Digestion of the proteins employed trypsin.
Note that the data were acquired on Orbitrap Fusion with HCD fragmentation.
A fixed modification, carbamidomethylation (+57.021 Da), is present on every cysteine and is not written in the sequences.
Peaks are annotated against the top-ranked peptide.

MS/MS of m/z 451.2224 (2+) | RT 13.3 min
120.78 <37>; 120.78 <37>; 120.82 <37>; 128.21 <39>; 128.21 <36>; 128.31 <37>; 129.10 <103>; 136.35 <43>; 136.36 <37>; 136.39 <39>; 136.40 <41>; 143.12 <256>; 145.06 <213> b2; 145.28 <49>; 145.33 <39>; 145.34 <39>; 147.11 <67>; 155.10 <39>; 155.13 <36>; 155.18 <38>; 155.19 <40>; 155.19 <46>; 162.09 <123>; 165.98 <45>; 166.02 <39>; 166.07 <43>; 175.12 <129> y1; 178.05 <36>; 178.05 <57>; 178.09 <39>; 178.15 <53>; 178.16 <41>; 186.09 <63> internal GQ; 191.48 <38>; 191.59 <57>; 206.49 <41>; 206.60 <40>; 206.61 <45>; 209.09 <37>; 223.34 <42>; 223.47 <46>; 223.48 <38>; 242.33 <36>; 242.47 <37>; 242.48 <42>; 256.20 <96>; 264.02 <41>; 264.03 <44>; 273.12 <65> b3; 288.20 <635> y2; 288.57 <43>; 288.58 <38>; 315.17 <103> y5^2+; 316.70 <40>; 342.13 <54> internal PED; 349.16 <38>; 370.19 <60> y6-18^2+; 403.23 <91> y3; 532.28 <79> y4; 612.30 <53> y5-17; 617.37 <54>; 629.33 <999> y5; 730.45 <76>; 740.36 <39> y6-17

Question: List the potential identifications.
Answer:
* SGQPEDLR (near certain)

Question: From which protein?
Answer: Uncharacterized protein (KsCSTR_41600, Q1PXL4, Kuenenia stuttgartiensis), residues 310 to 317; number of other genes with the same peptide: 1.

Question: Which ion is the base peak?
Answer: The peak at m/z 629.33 comes from y5, that is, the last 5 residues (PEDLR), charge 1+.

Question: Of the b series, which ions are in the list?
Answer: b2 and b3.